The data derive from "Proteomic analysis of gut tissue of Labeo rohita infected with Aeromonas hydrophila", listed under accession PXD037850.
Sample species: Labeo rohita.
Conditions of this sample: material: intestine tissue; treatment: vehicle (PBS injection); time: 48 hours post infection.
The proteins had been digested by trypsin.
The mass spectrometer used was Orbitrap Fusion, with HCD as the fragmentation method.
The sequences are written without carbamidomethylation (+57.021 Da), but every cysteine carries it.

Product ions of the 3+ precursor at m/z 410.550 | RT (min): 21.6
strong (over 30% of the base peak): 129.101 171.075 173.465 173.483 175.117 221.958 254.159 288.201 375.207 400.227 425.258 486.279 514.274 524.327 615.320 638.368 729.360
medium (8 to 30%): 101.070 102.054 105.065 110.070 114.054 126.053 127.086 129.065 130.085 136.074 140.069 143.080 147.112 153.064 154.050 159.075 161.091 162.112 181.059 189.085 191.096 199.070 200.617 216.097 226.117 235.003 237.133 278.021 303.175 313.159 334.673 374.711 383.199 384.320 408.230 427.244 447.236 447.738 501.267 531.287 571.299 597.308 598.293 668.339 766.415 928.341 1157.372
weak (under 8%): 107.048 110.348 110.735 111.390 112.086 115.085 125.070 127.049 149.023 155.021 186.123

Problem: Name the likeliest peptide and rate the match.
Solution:
  RPPYTNTPQR (0.99)

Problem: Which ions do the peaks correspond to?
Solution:
Q immonium: 101.070
R-NH3 immonium: 112.086
Y immonium: 136.074
y1: 175.117
y3++: 200.617
b2-NH3: 237.133
b2: 254.159
y2: 303.175
y3-NH3: 383.199
y3: 400.227
a4: 486.279
b4: 514.274
b5-H2O: 597.308
b5-NH3: 598.293
b5: 615.320
b6: 729.360

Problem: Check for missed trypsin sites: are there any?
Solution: Zero.

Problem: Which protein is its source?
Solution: Nuclease-sensitive element-binding 1-like isoform X1 (ROHU_037250, A0A498LW12), residues 190 to 199.

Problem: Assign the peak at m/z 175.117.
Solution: The m/z 175.117 peak is y1, meaning the last residue (R), charge 1+.